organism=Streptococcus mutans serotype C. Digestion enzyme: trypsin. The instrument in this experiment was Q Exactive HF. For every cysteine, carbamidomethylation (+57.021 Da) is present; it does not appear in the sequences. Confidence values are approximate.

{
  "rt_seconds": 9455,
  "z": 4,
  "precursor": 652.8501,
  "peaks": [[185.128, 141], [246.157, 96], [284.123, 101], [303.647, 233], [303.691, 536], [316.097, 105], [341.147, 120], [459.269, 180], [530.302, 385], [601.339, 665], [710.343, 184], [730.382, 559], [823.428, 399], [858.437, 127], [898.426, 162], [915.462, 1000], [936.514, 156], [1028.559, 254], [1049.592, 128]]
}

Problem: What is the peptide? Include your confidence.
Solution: ALANPNEILLVVDSMIGQEAANVAR
Conf.: firm

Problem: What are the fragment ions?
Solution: b2 = 185.128 | y2 = 246.157 | PNE internal = 341.147 | y4 = 459.269 | y5 = 530.302 | y6 = 601.339 | b7 = 710.343 | y7 = 730.382 | b8 = 823.428 | y8 = 858.437 | y9-NH3 = 898.426 | y9 = 915.462 | b9 = 936.514 | y10 = 1028.559 | b10 = 1049.592

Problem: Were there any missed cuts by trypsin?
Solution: No missed sites.

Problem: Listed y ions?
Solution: y2, y4, y5, y6, y7, y8, y9 and y10.